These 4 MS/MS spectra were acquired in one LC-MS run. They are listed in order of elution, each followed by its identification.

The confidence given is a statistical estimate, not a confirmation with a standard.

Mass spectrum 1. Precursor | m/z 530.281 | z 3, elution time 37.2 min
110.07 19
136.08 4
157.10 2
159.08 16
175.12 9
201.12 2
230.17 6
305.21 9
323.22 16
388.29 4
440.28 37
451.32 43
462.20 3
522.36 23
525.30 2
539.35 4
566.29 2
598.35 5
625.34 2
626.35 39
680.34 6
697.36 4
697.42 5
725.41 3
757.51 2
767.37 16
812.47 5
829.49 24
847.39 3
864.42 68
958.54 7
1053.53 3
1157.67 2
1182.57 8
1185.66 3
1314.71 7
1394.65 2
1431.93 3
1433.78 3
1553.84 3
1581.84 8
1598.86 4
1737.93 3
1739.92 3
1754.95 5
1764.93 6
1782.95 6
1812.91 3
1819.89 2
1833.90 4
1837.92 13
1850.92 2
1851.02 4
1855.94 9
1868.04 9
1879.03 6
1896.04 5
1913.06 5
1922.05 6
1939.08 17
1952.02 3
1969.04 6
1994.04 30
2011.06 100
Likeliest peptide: (tmtpro)-TGYVPSNYVER (secure)
Stretches of unproven order: T1-Y3, Y8-E10
Peak assignments:
- imm(Y), 136.08
- y1, 175.12
- tag ion, 305.21
- int(PSNY), 462.20
- y4, 566.29
- a3, 598.35
- b3, 626.35
- y5, 680.34
- a4, 697.42
- b4, 725.41
- y6, 767.37
- y7-NH3, 847.39
- y7, 864.42

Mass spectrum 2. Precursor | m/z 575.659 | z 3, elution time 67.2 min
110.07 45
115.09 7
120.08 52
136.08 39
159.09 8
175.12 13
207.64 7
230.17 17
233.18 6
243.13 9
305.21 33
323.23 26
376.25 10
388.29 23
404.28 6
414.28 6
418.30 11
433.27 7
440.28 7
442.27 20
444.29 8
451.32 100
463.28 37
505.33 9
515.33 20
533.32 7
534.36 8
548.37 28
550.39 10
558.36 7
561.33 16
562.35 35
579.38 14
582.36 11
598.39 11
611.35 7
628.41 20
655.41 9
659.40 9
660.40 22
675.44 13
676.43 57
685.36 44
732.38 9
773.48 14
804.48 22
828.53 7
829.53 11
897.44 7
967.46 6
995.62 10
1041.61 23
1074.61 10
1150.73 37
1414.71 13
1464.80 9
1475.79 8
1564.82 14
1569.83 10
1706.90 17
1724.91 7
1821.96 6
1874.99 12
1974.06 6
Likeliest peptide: (tmtpro)-HQDPDSLIAGVLR (secure)
Stretches of unproven order: Q2-D3, P4-D5, S6-L7, G10-L12
Peak assignments:
- imm(H), 110.07
- y1, 175.12
- tag ion, 305.21
- a1, 414.28
- b1, 442.27
- y4, 444.29
- y5, 515.33
- y6, 628.41
- b3, 685.36
- y8, 828.53
- b5, 897.44

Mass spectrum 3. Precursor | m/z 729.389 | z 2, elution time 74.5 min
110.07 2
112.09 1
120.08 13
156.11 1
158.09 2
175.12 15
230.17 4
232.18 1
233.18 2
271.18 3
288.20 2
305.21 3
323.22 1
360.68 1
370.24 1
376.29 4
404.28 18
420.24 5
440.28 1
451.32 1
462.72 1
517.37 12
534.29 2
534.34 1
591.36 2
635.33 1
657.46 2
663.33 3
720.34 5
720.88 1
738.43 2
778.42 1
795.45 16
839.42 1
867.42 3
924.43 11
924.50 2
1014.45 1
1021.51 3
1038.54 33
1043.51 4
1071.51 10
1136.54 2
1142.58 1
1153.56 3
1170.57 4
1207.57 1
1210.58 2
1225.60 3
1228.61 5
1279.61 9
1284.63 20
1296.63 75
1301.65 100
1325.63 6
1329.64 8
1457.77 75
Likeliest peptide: (tmtpro)-DNEGFGFVLR (secure)
Stretches of unproven order: none
Peak assignments:
- imm(R-NH3), 112.09
- imm(F), 120.08
- y1-NH3, 158.09
- y1, 175.12
- y2-NH3, 271.18
- y2, 288.20
- tag ion, 305.21
- y3-NH3, 370.24
- b1, 420.24
- b2, 534.29
- y4, 534.34
- y5, 591.36
- a3, 635.33
- b3, 663.33
- b4, 720.34
- prec-NH3++, 720.88
- y6, 738.43
- y7-NH3, 778.42
- y7, 795.45
- a5, 839.42
- b5, 867.42
- b6, 924.43
- y8, 924.50
- y9-NH3, 1021.51
- y9, 1038.54
- a7, 1043.51
- b7, 1071.51
- a8, 1142.58
- b8, 1170.57
- prec, 1457.77

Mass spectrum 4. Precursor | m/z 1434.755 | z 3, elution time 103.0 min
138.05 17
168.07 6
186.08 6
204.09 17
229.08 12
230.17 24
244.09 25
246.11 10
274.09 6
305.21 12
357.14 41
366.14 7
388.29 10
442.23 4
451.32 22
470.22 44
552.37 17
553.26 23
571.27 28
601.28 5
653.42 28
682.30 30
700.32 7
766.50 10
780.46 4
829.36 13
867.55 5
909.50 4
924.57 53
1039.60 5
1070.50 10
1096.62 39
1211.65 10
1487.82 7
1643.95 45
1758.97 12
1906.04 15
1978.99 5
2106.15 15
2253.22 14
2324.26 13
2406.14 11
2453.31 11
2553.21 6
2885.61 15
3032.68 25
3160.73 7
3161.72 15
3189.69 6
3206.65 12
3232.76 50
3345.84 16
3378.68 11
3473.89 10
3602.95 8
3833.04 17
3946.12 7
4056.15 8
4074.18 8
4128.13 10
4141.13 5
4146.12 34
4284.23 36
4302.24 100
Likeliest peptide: (ac)-ADQLTEEQIAEFK(tmtpro)EAFSLFDK(tmtpro)DGDGTITTK(tmtpro) (secure)
Stretches of unproven order: A1-D2, S17-L18
Peak assignments:
- b2, 229.08
- int(DQ), 244.09
- tag ion, 305.21
- b3, 357.14
- a4, 442.23
- y1, 451.32
- b4, 470.22
- y2, 552.37
- b5-H2O, 553.26
- b5, 571.27
- y3, 653.42
- b6-H2O, 682.30
- b6, 700.32
- y4, 766.50
- int(AEFK(tmtpro)), 780.46
- b7, 829.36
- y5, 867.55
- y6, 924.57
- y7, 1039.60
- b9, 1070.50
- y8, 1096.62
- y9, 1211.65
- y10, 1643.95
- y11, 1758.97
- y12, 1906.04
- b14, 1978.99
- y14, 2106.15
- y15, 2253.22
- y16, 2324.26
- y17, 2453.31
- y18, 2885.61
- y19, 3032.68
- y20, 3161.72
- b22, 3206.65
- y21, 3232.76
- y22, 3345.84
- b24, 3378.68
- y23, 3473.89
- y24, 3602.95
- y26, 3833.04
- y27, 3946.12
- y28-H2O, 4056.15
- y28, 4074.18
- prec, 4302.24

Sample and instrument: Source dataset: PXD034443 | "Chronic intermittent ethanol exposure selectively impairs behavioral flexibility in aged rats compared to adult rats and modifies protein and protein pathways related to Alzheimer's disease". Species: Rattus norvegicus. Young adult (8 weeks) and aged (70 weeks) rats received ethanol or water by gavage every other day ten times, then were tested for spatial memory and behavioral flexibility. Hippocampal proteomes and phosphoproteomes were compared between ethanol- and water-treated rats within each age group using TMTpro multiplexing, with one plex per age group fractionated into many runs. Sample details: material: hippocampus; time: young adult (8 weeks old at start); tmt mix: ethanol gavage and water gavage rats; fraction: 24. The proteins were cleaved with trypsin. Run on Q Exactive HF.